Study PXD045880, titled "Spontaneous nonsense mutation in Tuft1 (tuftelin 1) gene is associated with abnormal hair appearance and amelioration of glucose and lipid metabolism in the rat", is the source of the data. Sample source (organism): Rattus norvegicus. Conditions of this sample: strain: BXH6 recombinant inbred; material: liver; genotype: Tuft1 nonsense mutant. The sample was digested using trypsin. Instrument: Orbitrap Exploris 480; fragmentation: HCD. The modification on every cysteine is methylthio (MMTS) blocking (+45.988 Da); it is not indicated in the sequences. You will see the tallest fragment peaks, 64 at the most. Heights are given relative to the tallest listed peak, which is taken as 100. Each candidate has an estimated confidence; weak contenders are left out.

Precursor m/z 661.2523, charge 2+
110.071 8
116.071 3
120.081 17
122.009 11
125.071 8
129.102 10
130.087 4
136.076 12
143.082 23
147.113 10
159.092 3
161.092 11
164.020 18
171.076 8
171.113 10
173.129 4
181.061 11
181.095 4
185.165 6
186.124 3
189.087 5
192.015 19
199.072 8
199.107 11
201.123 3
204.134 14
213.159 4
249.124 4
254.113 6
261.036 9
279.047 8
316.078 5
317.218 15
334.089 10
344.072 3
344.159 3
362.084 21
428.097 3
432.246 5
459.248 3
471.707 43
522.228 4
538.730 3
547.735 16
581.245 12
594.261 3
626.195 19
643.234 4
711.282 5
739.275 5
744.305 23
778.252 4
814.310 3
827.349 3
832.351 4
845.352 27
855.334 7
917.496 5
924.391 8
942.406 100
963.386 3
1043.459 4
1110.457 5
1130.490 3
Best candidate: [+42.0106]-CSTPTYCDLGK
Match confidence: very high
Other contenders: n/a
PTMs: acetylation on the N-terminus
Molecular formula: C53H84N12O19S4
Mass error: +3.2 ppm
Protein's organism: Rattus norvegicus
Measured neutral mass: 1320.490 Da
Residues whose order the peaks leave open: none
Explained peaks:
| m/z | ion |
|---|---|
| 942.406 | y8 |
| 471.707 | y8^2 |
| 845.352 | y7 |
| 744.305 | y6 |
| 362.084 | b3-H2O |
| 192.015 | b1 |
| 626.195 | internal PTYCD |
| 164.020 | a1 |
| 317.218 | y3 |
| 204.134 | y2 |
| 581.245 | y5 |
| 136.076 | immonium Y |
| 199.107 | internal TP |
| 161.092 | internal ST-CO |
| 171.113 | internal LG |
| 147.113 | y1 |
| 129.102 | y1-H2O |
| 261.036 | b2-H2O |
| 924.391 | y8-H2O |
| 279.047 | b2 |
| 171.076 | internal ST-H2O |
| 739.275 | internal PTYCDL |
| 189.087 | internal ST |
| 432.246 | y4 |
| 181.095 | internal TP-H2O |
| 1043.459 | y9 |
| 522.228 | y9^2 |
| 130.087 | y1-NH3 |
| 428.097 | internal YCD |
| 1130.490 | y10 |
| 827.349 | y7-H2O |
| 186.124 | y2-H2O |